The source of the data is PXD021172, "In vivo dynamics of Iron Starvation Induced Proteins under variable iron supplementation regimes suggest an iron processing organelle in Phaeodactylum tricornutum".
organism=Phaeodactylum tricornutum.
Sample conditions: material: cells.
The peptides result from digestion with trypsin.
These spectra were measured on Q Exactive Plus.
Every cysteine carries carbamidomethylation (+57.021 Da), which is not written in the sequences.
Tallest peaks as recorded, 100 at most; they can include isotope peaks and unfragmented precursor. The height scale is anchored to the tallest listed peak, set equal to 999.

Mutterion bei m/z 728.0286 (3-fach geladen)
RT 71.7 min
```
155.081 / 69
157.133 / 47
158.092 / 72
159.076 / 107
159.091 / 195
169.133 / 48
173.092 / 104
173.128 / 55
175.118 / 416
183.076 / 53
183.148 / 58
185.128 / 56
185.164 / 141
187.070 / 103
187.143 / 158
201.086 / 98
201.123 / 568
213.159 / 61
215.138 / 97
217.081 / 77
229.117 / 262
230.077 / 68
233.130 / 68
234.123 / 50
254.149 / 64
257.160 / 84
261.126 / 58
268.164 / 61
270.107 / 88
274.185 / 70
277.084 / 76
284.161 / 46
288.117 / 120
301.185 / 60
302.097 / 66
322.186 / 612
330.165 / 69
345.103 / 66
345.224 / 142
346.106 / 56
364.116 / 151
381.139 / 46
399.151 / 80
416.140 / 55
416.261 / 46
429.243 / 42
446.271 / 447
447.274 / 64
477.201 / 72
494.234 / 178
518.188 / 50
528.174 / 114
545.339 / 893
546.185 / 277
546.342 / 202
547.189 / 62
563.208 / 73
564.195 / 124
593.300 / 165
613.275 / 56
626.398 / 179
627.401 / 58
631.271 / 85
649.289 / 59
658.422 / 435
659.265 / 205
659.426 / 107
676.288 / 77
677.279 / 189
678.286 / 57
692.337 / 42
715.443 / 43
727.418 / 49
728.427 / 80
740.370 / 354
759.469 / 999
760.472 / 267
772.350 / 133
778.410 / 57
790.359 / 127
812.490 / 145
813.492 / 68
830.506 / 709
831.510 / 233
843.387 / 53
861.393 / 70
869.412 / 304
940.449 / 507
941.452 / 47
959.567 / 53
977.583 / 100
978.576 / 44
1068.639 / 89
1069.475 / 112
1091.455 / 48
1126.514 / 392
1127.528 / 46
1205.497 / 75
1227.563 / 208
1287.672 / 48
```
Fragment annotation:
y1 +R: 175.12
y2 +V: 274.19
y3 +A: 345.22
y5 +IS: 545.34
y6 +I: 658.42
y7 +T: 759.47
y8 +A: 830.51
y9 +F: 977.58
b2 +EA: 201.09
b5 +AEM[Dioxidation]: 564.20
b6 +I: 677.28
b7 +L: 790.36
b8 +A: 861.39
b10 +DD: 1091.46
b11 +N: 1205.50
y1-NH3: 158.09
y2-NH3: 257.16
y8-H2O: 812.49
y9-H2O: 959.57
b2-H2O: 183.08
b5-H2O: 546.19
b6-H2O: 659.27
b7-H2O: 772.35
b8-H2O: 843.39
a2: 173.09
a6: 649.29
int LA-CO: 157.13
int SA: 159.08
int IS-CO: 173.13
int LA: 185.13
int AD: 187.07
int TI-CO: 187.14
int IS: 201.12
int TI: 215.14
int DN: 230.08
int ADD: 302.10
int DDN: 345.10
int AEM[Dioxidation]-H2O: 346.11
int AEM[Dioxidation]: 364.12
int ADDN: 416.14
int AEM[Dioxidation]I: 477.20
y5 13C: 546.34
b5-H2O 13C: 547.19
y6 13C: 659.43
b6 13C: 678.29
y7 13C: 760.47
y8-H2O 13C: 813.49
y8 13C: 831.51
First choice: EAAEM[Dioxidation]ILADDNFATIISAVR (prob. 90%)
Mods: dioxidation on M5 | Elemental formula: C93H152N24O34S | Error: +0.7 ppm | Share of listed intensity explained: 57% | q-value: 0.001 | Protein: Cation-transporting P-type ATPase N-terminal domain-containing protein (PHATRDRAFT_23629, B7GCD8) | Position in protein: 706-725